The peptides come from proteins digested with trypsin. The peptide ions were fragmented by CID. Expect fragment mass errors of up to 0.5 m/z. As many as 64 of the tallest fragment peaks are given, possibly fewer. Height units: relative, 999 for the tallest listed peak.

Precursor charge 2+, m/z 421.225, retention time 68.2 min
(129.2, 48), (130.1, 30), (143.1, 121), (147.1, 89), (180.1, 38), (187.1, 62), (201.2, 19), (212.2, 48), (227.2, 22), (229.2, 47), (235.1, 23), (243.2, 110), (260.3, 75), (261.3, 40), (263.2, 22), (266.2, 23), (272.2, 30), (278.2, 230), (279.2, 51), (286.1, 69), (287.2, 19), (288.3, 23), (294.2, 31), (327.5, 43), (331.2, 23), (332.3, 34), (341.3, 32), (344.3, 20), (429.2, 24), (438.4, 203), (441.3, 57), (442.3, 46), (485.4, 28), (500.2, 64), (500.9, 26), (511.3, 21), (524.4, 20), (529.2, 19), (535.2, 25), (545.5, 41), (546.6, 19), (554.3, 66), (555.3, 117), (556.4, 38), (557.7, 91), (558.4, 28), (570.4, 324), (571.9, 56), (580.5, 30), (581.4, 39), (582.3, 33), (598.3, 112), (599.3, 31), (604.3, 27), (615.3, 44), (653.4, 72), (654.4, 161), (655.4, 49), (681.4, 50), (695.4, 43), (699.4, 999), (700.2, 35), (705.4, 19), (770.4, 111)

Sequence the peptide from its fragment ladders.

Precursor m/z 421.225 at 2+ works out to 840.435 Da neutral mass.

y series (read from the C-terminus; start 19.018, water plus a proton):
y1 147.1: +128.1 = K/Q
y2 260.3: +113.2 = L/I
y4 570.4: +310.1 = a gap that could be F + Y, or M(+15.99) + Y
y5 699.4: +129.0 = E
y6 770.4: +71.0 = A
Delta mass, final y ion to intact peptide (MH+): 71.0 = A

b series, N-terminal residue first, counted from a proton (1.007):
b2 143.1: +142.1 = tentatively A + A
b3 272.2: +129.1 = E
b5 582.3: +310.1 = a gap that could be F + Y, or M(+15.99) + Y
b6 695.4: +113.1 = L/I
From the final b ion to the full peptide (MH+, water subtracted): 128.0 = K/Q

So far the sequence reads AAE<310.1>L(K/Q), with masses in place of the unread parts. Mass does not tell L from I, so L stands for either.

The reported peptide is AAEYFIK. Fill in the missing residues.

YF weighs 310.132, for the gap of 310.1.
Total: 840.438 Da calculated, 840.435 Da from the precursor.

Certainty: 98%
Peak assignments:
y5 699.4
y4 570.4
b2 143.1
y6 770.4
y2-NH3 243.2
y1 147.1
y2 260.3
a5 554.3
y5-H2O 681.4
b6 695.4
b5 582.3
b3 272.2